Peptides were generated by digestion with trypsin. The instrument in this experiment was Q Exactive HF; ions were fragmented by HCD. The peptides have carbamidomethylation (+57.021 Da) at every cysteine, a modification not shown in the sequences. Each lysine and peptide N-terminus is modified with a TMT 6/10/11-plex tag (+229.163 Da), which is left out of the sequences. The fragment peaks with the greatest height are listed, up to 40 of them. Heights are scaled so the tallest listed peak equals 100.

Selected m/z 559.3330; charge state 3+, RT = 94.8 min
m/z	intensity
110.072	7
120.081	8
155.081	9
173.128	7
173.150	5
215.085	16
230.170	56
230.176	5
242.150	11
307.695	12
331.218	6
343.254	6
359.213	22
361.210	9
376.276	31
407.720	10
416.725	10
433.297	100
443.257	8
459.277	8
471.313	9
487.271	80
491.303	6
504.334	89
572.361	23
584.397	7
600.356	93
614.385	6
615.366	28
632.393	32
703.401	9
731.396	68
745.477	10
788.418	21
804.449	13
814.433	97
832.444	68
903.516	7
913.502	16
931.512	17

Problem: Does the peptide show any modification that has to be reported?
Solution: No, none to report.

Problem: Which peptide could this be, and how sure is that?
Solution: EQLMTVLQAGK, probability 0.99

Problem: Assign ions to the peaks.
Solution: 433.30 y2, 814.43 b5-H2O, 600.36 b3, 504.33 y3, 487.27 b2, 832.44 b5, 731.40 b4, 230.17 intact tag, 632.39 y4, 376.28 y1, 615.37 y4-NH3, 572.36 a3, 359.21 b1, 931.51 b6, 913.50 b6-H2O, 804.45 a5, 242.15 internal QL, 745.48 y5, 703.40 a4, 459.28 a2, 903.52 a6, 614.39 y4-H2O, 331.22 a1

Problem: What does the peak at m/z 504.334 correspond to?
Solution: The signal at m/z 504.334 is annotated y3: the last 3 residues (AGK), charge 1+.